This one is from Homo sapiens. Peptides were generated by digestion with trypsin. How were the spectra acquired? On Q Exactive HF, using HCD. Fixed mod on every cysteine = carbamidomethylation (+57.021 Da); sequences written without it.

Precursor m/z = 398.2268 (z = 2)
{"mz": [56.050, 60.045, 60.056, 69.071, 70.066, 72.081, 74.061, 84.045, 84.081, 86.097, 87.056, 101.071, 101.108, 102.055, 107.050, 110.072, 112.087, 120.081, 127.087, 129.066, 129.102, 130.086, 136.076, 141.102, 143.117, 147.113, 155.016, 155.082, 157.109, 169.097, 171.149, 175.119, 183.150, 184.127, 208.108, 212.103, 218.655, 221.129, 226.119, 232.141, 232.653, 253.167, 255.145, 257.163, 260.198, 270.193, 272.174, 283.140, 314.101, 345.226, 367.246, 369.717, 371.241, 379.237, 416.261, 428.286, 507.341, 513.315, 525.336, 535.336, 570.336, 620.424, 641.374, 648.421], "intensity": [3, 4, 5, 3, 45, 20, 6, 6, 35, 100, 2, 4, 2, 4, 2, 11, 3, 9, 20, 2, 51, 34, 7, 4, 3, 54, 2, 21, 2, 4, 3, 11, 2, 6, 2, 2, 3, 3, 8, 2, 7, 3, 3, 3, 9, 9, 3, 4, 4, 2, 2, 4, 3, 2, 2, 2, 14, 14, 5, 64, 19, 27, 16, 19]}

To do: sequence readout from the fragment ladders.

Precursor: m/z 398.2268; charge: 2+; neutral mass: 794.439 Da.

Here is the y series, read from the C-terminus and starting from water plus a proton (19.018):
y1 175.119: +156.101 = R
y2 232.141: +57.022 = G
y3 345.226: +113.085 = L/I
y4 416.261: +71.035 = A
y5 513.315: +97.054 = P
y6 570.336: +57.021 = G
y7 641.374: +71.038 = A
Whole peptide (MH+) minus the last y ion: 154.07 = tentatively G + P, order unknown

The b-ion series, read from the N-terminus, with a start of 1.007 (one proton):
b2 155.082: +154.075 = tentatively G + P, order unknown
b3 226.119: +71.037 = A
b4 283.140: +57.021 = G

These singly charged ions give only part of the sequence: [154.075]AGPALGR. Mass does not tell L from I, so L stands for either.

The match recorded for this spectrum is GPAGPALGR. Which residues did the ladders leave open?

- GP: calculated 154.074, observed 154.075
Its calculated mass is 794.440 Da, and the precursor gives 794.439.

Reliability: 99%
Interpreted peaks: y1 175.119, y2 232.141, y3 345.226, y4 416.261, y5 513.315, y5++ 257.163, y6 570.336, y7 641.374, y8++ 369.717, b2 155.082, b3 226.119, b4 283.140, y1-H2O 157.109, b3-H2O 208.108, a2 127.087, a4 255.145, immonium P 70.066, immonium L/I 86.097, immonium R-NH3 112.087